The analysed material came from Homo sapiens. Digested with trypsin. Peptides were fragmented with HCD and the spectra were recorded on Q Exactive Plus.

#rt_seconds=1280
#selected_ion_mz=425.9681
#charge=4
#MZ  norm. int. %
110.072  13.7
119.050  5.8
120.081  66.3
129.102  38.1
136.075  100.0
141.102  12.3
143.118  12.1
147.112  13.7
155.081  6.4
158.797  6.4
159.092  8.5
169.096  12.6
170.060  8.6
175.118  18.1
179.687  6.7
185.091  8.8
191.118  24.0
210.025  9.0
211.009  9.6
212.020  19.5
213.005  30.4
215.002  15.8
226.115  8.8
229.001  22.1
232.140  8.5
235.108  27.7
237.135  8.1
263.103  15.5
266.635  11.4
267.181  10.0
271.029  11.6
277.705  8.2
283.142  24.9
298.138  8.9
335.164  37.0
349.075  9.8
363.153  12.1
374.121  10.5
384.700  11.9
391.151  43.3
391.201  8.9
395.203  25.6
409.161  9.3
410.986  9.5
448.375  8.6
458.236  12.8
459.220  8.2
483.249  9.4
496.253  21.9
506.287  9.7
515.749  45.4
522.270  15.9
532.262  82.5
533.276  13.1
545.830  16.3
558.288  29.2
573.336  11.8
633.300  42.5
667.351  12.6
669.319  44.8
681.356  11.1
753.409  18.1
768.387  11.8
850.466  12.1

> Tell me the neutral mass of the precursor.
The expression (m/z − 1.00728) × 4 evaluates to 1699.843 Da.

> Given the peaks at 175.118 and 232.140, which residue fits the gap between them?
The gap comes to 57.022. The residue that fits is glycine (G), residue mass 57.021.

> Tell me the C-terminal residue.
R (arginine).

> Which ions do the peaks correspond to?
  175.118 y1 +R
  232.140 y2 +G
  395.203 y3 +Y
  532.262 y4 +H
  266.635 y4(2+)
  669.319 y5 +H
  335.164 y5(2+)
  768.387 y6 +V
  384.700 y6(2+)
  458.236 y7(2+) +F
  515.749 y8(2+) +D
  558.288 b6
  169.096 b2-NH3
  267.181 b3-H2O
  483.249 b5-H2O
  235.108 int(DF-CO)
  237.135 int(VH)
  263.103 int(DF)
  110.072 imm. H
  120.081 imm. F
  136.075 imm. Y

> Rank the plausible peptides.
1. GKVSEGIDFVHHYGR [secure, 99%]

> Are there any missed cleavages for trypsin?
1 (after K2).

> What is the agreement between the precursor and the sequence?
The calculated m/z comes out at 425.9680, for an error of +0.1 ppm.

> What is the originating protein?
General transcription and DNA repair factor IIH helicase subunit XPD (ERCC2, P18074), residues 602 to 616.

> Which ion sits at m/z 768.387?
That peak, m/z 768.387, is y6: the last 6 residues (VHHYGR), charge 1+.